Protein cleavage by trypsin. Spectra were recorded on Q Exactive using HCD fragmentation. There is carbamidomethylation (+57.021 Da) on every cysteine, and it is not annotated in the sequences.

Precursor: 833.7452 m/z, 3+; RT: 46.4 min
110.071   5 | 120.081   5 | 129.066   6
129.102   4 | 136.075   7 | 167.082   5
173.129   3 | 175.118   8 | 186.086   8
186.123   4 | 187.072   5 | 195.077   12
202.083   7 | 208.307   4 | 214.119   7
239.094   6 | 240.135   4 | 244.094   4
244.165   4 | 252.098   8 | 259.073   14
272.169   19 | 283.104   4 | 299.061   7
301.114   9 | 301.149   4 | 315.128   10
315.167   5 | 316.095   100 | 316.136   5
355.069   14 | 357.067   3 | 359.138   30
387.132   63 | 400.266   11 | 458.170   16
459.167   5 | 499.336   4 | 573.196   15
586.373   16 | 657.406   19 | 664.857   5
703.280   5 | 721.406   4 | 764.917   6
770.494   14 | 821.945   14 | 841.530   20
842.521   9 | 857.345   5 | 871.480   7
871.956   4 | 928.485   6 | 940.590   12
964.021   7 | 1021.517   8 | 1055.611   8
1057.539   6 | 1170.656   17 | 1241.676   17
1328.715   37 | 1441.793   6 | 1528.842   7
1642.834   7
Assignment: (pyro)-QM(ox)GAADANVNSLSADDVALASVKPR
Conf.: confident, 99%
PTMs: cyclisation to pyroglutamate on the N-terminus and oxidation on M2
Molecular formula: C103H171N31O39S
Calculated mass: 2498.2071 Da
Explained intensity: 83%
Precursor neutral mass: 2498.214 Da
Explained peaks: 175.118 [y_1 +R], 272.169 [y_2 +P], 400.266 [y_3 +K], 499.336 [y_4 +V], 586.373 [y_5 +S], 657.406 [y_6 +A], 770.494 [y_7 +L], 841.530 [y_8 +A], 940.590 [y_9 +V], 1055.611 [y_10 +D], 1170.656 [y_11 +D], 1241.676 [y_12 +A], 1328.715 [y_13 +S], 664.857 [y_13++], 1441.793 [y_14 +L], 721.406 [y_14++], 1528.842 [y_15 +S], 764.917 [y_15++], 821.945 [y_16++ +N], 871.480 [y_17++ +V], 928.485 [y_18++ +N], 964.021 [y_19++ +A], 1021.517 [y_20++ +D], 259.073 [b_2 +(pyro)-QM(ox)], 316.095 [b_3 +G], 387.132 [b_4 +A], 458.170 [b_5 +A], 573.196 [b_6 +D], 857.345 [b_9 +ANV], 195.077 [b_2-CH4SO], 252.098 [b_3-CH4SO], 359.138 [a_4], 129.066 [internal GA], 186.086 [internal AN], 186.123 [internal NV-CO], 187.072 [internal AD], 202.083 [internal NS], 214.119 [internal NV], 301.114 [internal DAN], 301.149 [internal VNS], 315.128 [internal GAAD], 315.167 [internal NSL]